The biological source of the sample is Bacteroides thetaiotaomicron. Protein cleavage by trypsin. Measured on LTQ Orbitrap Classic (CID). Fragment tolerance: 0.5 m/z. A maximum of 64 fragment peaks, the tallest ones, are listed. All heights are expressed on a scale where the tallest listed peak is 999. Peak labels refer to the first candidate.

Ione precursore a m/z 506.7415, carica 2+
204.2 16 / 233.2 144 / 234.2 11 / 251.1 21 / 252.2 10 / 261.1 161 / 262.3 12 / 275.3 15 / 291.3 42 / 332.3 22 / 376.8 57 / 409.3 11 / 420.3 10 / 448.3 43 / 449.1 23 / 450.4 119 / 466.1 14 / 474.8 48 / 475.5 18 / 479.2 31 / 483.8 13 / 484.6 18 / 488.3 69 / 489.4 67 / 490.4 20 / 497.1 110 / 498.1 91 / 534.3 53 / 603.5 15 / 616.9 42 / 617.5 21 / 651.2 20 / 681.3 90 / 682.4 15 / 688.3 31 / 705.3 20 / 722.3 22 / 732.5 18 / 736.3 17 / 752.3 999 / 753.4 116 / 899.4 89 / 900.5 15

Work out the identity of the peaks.
204.2 y_2, 291.3 y_3, 534.3 y_5, 681.3 y_6, 752.3 y_7, 376.8 y_7²⁺, 899.4 y_8, 450.4 y_8²⁺, 261.1 b_2, 332.3 b_3, 479.2 b_4, 722.3 b_6, 233.2 a_2, 682.4 y_6 isotope, 753.4 y_7 isotope, 900.5 y_8 isotope

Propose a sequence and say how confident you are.
IFAM(ox)NESGK
ID confidence: almost certain, 99%